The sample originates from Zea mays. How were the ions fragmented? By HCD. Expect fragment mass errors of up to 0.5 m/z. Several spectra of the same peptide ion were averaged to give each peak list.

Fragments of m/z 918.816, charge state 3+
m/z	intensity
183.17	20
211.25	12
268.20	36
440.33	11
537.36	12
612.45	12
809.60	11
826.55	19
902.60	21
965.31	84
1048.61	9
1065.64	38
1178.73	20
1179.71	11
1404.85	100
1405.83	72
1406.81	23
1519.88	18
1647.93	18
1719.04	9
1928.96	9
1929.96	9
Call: PVATWGLTPLAGADPEIYDLLEREK
Estimated confidence: 90%
Competing matches: -
Modifications: none; Bonds covered: 10 of 24; Order taken from the database: P1-A3, T4-G6, L7-T8, P9-L10, G12-A13, P15-E16, D19-K25
Interpreted peaks: y7 = 902.60, y8 = 1065.64, y9 = 1178.73, y11 = 1404.85, y12 = 1519.88, y14 = 1647.93, y15 = 1719.04, y17 = 1928.96, y17++ = 965.31, b3 = 268.20, b6 = 612.45, b8 = 826.55, y8-NH3 = 1048.61, b5-H2O = 537.36, y9 iso1 = 1179.71, y11 iso1 = 1405.83, y17 iso1 = 1929.96